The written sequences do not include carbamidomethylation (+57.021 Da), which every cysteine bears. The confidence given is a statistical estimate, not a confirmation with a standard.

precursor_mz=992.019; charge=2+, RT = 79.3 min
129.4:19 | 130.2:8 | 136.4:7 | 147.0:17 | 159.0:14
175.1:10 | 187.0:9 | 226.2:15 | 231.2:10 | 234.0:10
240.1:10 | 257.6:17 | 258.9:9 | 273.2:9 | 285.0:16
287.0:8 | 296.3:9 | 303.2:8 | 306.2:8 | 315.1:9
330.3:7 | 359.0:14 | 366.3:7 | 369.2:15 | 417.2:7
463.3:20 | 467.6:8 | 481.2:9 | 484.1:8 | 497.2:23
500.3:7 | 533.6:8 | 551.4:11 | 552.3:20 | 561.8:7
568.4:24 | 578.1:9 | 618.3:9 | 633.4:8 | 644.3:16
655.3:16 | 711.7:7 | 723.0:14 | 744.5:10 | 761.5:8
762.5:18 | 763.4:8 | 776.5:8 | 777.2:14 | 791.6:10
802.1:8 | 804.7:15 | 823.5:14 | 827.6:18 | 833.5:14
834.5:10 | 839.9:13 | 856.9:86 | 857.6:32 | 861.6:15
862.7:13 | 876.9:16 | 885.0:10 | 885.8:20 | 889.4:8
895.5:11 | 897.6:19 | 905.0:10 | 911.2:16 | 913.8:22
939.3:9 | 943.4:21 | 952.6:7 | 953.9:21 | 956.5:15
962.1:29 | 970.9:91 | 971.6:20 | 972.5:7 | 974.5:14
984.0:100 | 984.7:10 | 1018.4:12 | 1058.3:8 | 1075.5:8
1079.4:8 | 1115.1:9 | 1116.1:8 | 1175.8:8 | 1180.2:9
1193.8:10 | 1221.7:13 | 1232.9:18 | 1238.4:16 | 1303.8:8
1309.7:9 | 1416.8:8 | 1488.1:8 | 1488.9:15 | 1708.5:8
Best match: [Carbamyl]-NNPQALAELRAPLFEEK [fairly high, 90%]
Modifications: carbamylation on the N-terminus
Share of listed intensity explained: 26%
Bond coverage: 9 of 16
From protein: Trigger factor (tig, A9W5F4)
Protein positions: 407-423
Organism: Methylorubrum extorquens
Measured neutral mass: 1982.023 Da
Peak identities: 147.0 y1+ +K, 552.3 y4+ +FEE, 762.5 y6+ +PL, 833.5 y7+ +A, 856.9 y15++, 913.8 y16++ +N, 369.2 b3+ +[Carbamyl]-NNP, 497.2 b4+ +Q, 568.4 b5+ +A, 1221.7 b11+, 971.6 y8-H2O+, 130.2 a1+ or y1-NH3+, 984.0 precursor-NH3++, 763.4 y6+ isotope

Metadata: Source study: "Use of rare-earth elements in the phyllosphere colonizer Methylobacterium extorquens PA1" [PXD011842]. Organism(s): Methylorubrum extorquens PA1. Cleaved with trypsin. Tandem mass spectra were obtained on Orbitrap Fusion by means of HCD fragmentation. Fragment tolerance: 0.5 m/z.